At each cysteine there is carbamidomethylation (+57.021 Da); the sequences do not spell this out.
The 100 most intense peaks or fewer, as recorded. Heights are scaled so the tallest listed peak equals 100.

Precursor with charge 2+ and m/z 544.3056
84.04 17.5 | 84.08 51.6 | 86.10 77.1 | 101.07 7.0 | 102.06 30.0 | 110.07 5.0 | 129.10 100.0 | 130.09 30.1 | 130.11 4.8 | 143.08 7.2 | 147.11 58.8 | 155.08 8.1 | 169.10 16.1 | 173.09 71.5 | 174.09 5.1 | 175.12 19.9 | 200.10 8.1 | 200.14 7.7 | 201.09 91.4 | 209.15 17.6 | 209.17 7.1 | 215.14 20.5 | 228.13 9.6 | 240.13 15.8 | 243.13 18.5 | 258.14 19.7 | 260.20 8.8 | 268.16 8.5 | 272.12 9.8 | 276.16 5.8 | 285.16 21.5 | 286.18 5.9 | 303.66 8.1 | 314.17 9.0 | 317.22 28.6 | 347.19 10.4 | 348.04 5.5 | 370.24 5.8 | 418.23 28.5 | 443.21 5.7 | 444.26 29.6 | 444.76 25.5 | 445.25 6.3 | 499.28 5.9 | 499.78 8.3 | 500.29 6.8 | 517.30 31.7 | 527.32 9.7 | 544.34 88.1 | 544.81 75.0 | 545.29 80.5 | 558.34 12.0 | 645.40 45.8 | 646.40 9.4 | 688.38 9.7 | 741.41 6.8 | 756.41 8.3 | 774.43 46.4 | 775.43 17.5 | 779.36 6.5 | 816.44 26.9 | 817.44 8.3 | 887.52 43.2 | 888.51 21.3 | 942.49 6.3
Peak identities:
84.04  Imm-E-H2O
84.08  Imm-K-NH3
86.10  Imm-L/I
102.06  Imm-E
129.10  y1-H2O
130.09  y1-NH3
130.11  y1-H2O 13C
143.08  int. AA
147.11  y1
173.09  a2
174.09  a2 13C
201.09  b2
215.14  int. EL-CO
243.13  int. EL
258.14  y2-H2O
272.12  int. AAE
276.16  y2
286.18  a3
314.17  b3
347.19  y3
370.24  int. KVAA
418.23  y4
443.21  b4
444.26  y8^2+
444.76  y8^2+ 13C
499.28  y5-H2O
499.78  y9-H2O^2+
500.29  y9-H2O^2+ 13C
517.30  y5
645.40  y6
646.40  y6 13C
741.41  b7
774.43  y7
775.43  y7 13C
887.52  y8
Hits: {"AELEKVAAEK": 0.99}
Modified residues: none
Formula: C47H82N12O17
Precursor error: +4.2 ppm
Intensity explained: 63%
Cleavages seen: 8 of 9
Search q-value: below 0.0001
Measured neutral mass: 1086.597 Da
Order not shown by the fragments: A1-E2

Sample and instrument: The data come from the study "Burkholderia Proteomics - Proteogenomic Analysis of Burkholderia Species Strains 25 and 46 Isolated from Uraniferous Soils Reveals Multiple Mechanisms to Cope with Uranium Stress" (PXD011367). The sample derives from Burkholderia sp. H5.7(2011). Experimental condition: strain: SRS-46; genome: SAMN08567954; material: cells; treatment: untreated (no uranium); dose: 0 µM uranium; time: 1 day; medium: 4 M medium with 0.04% yeast extract. Proteins were subjected to digestion with trypsin. Mass spectrometer: Q Exactive.